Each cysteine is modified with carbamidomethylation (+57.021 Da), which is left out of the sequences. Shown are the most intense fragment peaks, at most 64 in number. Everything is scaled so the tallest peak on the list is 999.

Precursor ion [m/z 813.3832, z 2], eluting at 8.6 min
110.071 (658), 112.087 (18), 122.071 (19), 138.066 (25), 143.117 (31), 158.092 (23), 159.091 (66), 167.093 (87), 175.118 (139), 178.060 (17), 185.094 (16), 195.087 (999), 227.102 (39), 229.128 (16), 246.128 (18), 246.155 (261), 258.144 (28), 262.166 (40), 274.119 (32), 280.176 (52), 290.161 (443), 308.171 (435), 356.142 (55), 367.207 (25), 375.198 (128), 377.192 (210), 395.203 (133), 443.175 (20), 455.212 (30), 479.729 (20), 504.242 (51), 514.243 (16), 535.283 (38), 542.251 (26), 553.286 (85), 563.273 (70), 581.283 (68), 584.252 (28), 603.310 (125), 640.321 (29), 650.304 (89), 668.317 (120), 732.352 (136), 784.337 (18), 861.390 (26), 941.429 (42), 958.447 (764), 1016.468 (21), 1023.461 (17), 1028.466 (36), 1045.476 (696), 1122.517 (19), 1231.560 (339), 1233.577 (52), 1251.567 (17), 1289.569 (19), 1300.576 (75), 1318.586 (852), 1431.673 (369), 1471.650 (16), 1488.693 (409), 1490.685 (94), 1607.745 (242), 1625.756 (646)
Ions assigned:
| m/z | ion |
|---|---|
| 175.118 | y_1 |
| 246.155 | y_2 |
| 375.198 | y_3 |
| 504.242 | y_4 |
| 603.310 | y_5 |
| 732.352 | y_6 |
| 861.390 | y_7 |
| 958.447 | y_8 |
| 479.729 | y_8 2+ |
| 1045.476 | y_9 |
| 1231.560 | y_10 |
| 1318.586 | y_11 |
| 1431.673 | y_12 |
| 1488.693 | y_13 |
| 195.087 | b_2 |
| 308.171 | b_3 |
| 395.203 | b_4 |
| 581.283 | b_5 |
| 668.317 | b_6 |
| 1023.461 | b_9 |
| 1122.517 | b_10 |
| 1251.567 | b_11 |
| 158.092 | y_1-NH3 |
| 229.128 | y_2-NH3 |
| 941.429 | y_8-NH3 |
| 514.243 | y_9-H2O 2+ |
| 1300.576 | y_11-H2O |
| 1471.650 | y_13-NH3 |
| 290.161 | b_3-H2O |
| 377.192 | b_4-H2O |
| 563.273 | b_5-H2O |
| 650.304 | b_6-H2O |
| 167.093 | a_2 |
| 280.176 | a_3 |
| 367.207 | a_4 |
| 553.286 | a_5 |
| 640.321 | a_6 |
| 1625.756 | p |
| 227.102 | int. PE |
| 258.144 | int. GIS |
| 274.119 | int. SW |
| 356.142 | int. PEE |
| 443.175 | int. SPEE |
| 455.212 | int. PEEV |
| 584.252 | int. PEEVE |
| 110.071 | imm(H) |
| 112.087 | imm(R-NH3) |
| 159.091 | imm(W) |
Ranking:
- HGISWSPEEVEEAR, 0.99
Chemical formula: C70H104N20O25
Monoisotopic mass: 1624.7481 Da
Precursor mass error: +2.3 ppm
Explained intensity: 93%
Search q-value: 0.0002
Order taken from the database: none

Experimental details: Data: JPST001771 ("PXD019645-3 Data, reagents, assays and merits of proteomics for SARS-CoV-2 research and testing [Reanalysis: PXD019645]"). Recorded for this sample: material: cells. Proteins were digested with trypsin. The peptides were measured on Orbitrap Fusion Lumos.